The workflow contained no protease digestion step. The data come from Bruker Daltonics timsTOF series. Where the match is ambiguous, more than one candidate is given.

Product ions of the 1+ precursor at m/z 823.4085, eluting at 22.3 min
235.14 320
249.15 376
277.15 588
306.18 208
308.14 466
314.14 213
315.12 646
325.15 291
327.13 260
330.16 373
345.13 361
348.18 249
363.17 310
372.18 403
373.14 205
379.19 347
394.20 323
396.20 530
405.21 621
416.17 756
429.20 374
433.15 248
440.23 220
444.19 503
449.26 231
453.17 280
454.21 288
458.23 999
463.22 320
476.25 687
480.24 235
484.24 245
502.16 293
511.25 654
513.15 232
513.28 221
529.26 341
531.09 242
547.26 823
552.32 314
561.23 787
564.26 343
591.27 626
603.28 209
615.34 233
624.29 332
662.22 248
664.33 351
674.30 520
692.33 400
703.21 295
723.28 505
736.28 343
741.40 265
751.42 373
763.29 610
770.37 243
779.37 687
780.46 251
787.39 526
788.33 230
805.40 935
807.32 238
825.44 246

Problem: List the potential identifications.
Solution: YIAGADTI (confidence 85%); or YLATDQL (confidence 10%)

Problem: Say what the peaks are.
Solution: 547.26 = y6, 277.15 = b2, 348.18 = b3, 405.21 = b4, 476.25 = b5, 591.27 = b6, 692.33 = b7, 330.16 = y3-H2O, 529.26 = y6-H2O, 458.23 = b5-H2O, 674.30 = b7-H2O, 249.15 = a2, 664.33 = a7, 805.40 = precursor-H2O, 315.12 = internal AGAD